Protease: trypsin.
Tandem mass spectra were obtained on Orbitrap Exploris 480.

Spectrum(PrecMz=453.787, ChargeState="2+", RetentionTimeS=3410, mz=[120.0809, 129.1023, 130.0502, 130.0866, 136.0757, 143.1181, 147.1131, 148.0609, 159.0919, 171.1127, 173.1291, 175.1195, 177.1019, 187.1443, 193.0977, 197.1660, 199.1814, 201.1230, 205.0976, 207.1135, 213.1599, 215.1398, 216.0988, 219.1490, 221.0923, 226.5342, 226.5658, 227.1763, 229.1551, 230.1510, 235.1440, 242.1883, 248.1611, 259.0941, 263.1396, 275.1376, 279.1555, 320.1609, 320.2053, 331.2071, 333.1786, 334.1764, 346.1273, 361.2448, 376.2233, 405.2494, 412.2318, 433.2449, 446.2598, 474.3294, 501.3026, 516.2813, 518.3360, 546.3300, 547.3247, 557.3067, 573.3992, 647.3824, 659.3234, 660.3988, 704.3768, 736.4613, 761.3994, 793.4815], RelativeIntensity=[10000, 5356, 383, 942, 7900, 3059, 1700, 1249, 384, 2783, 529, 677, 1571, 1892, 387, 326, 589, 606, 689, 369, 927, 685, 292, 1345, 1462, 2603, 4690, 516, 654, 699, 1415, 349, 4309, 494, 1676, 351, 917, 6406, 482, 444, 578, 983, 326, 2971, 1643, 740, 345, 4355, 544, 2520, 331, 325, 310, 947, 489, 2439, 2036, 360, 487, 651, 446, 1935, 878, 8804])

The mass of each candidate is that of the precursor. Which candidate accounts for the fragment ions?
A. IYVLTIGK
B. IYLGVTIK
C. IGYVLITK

Option C, IGYVLITK.

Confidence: 99%
Labelled peaks:
y(1)-H2O 129.10
y(1)-NH3 130.09
Imm-Y 136.08
a(2) 143.12
y(1) 147.11
b(2) 171.11
internal IT-CO 187.14
internal GY-CO 193.10
internal LI-CO 199.18
internal VL 213.16
internal IT 215.14
internal GY 221.09
internal LI 227.18
y(4)-NH3(2+) 229.16
y(2)-H2O 230.15
internal YV-CO 235.14
y(2) 248.16
internal YV 263.14
internal GYV 320.16
b(3) 334.18
y(3) 361.24
internal YVL 376.22
a(4) 405.25
b(4) 433.24
y(4) 474.33
a(5) 518.34
b(5) 546.33
y(5) 573.40
y(6) 736.46
y(7) 793.48